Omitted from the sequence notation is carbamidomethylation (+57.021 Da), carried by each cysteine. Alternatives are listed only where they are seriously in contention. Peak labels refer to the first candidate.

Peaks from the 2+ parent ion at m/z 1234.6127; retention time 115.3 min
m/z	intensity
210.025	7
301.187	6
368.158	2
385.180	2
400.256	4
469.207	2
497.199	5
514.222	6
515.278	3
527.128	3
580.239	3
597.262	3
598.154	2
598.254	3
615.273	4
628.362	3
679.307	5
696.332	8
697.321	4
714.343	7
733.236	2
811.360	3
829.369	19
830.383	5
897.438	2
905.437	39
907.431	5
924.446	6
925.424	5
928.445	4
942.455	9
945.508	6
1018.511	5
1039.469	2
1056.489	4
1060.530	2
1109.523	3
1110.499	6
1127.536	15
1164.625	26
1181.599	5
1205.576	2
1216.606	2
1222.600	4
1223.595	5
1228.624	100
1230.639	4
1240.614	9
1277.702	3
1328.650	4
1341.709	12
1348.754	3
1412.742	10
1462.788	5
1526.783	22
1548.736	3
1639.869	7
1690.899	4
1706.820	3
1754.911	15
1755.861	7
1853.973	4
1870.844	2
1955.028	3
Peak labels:
m/z 301.19: y3
m/z 400.26: y4
m/z 515.28: y5
m/z 628.36: y6
m/z 945.51: y9
m/z 1060.53: y10
m/z 1228.62: y12
m/z 1341.71: y13
m/z 1412.74: y14
m/z 1526.78: y15
m/z 1639.87: y16
m/z 1754.91: y17
m/z 1853.97: y18
m/z 1955.03: y19
m/z 385.18: b5
m/z 514.22: b6
m/z 615.27: b7
m/z 714.34: b8
m/z 829.37: b9
m/z 942.46: b10
m/z 1056.49: b11
m/z 1127.54: b12
m/z 1240.61: b13
m/z 1164.63: y12-CH4SO
m/z 1277.70: y13-CH4SO
m/z 1348.75: y14-CH4SO
m/z 1462.79: y15-CH4SO
m/z 1690.90: y17-CH4SO
m/z 368.16: b5-NH3
m/z 497.20: b6-NH3
m/z 597.26: b7-H2O
m/z 598.25: b7-NH3
m/z 696.33: b8-H2O
m/z 697.32: b8-NH3
m/z 811.36: b9-H2O
m/z 924.45: b10-H2O
m/z 925.42: b10-NH3
m/z 1039.47: b11-NH3
m/z 1109.52: b12-H2O
m/z 1110.50: b12-NH3
m/z 1222.60: b13-H2O
m/z 1223.60: b13-NH3
Peptide candidates:
1. AGAANETVDINAIPADAM[+15.9949]VLDVGPK: 90%
Mods: oxidation on M18; Chemical formula: C105H174N28O38S; Monoisotopic mass: 2467.2265 Da; Error: -6.3 ppm; Intensity explained: 76%; Bond coverage: 15 of 24; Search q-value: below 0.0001; Neutral mass: 2467.211 Da; Order not shown by the fragments: A1-N5, P14-A15, A17-V19, G23-K25

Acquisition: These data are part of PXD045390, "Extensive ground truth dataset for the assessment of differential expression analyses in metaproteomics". The digest was prepared with trypsin. Peptides were fragmented with HCD and the spectra were recorded on Orbitrap Exploris 480.